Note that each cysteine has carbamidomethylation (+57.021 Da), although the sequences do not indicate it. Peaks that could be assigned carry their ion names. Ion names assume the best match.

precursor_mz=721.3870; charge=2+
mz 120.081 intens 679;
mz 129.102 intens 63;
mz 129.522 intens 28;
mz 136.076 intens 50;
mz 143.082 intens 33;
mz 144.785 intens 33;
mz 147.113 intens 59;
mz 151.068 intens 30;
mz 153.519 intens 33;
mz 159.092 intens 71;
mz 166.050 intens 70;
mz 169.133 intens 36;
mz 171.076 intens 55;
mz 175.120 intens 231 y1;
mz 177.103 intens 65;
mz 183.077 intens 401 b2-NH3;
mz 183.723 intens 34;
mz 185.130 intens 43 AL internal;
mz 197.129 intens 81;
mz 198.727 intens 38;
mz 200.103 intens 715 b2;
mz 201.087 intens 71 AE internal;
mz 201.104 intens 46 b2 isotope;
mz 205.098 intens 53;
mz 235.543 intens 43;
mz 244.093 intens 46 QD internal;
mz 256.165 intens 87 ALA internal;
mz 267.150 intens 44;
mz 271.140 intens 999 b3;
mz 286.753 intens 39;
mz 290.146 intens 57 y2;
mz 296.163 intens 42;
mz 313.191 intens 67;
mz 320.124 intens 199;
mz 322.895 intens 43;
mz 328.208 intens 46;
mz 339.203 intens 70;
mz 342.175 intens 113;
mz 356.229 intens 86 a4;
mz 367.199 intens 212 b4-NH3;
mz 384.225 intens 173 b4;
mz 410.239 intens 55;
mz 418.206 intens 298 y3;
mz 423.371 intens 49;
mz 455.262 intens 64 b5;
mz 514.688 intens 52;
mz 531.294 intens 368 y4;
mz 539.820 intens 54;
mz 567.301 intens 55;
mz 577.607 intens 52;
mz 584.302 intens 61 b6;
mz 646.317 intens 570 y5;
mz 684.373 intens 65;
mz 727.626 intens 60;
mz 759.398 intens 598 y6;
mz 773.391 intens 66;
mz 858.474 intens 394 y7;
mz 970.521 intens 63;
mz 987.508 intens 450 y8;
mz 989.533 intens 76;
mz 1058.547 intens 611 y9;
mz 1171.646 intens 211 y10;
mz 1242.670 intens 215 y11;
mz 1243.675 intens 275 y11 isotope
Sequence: AQALAEVLDLQDR
ID confidence: near certain, 99%
Precursor error: +1.5 ppm | Cleavages seen: 11 of 12 | Source protein: Agouti-related protein (AGRP, O00253) | Position in protein: 67-79 | Species: Homo sapiens | Precursor neutral mass: 1440.759 Da

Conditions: Organism: Homo sapiens. The method of fragmentation was HCD.